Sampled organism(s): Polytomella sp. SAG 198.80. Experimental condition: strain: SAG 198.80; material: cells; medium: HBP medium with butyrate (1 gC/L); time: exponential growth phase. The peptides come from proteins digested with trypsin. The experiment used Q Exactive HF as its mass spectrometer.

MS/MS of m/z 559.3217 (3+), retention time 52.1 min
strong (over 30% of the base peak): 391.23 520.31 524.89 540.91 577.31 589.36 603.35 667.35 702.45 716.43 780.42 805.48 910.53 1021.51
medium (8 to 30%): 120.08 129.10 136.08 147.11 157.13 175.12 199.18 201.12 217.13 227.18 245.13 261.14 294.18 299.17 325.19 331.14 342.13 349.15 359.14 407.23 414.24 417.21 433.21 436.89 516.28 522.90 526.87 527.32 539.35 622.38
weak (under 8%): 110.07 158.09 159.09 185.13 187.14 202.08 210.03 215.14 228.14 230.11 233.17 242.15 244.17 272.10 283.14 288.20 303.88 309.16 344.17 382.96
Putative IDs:
1) LLQTALNAALM(+15.99)LM(+15.99)LK (prob. 0.99)
PTMs: oxidation on M11 and oxidation on M13
Calculated mass: 1674.9412 Da
Error: +1.2 ppm
Marked peaks:
129.10: y1-H2O
147.11: y1
199.18: a2
227.18: b2
407.23: y3
520.31: y4
527.32: b5
603.35: y5-CH4SO
622.38: b6-H2O
667.35: y5
716.43: y6-CH4SO
780.42: y6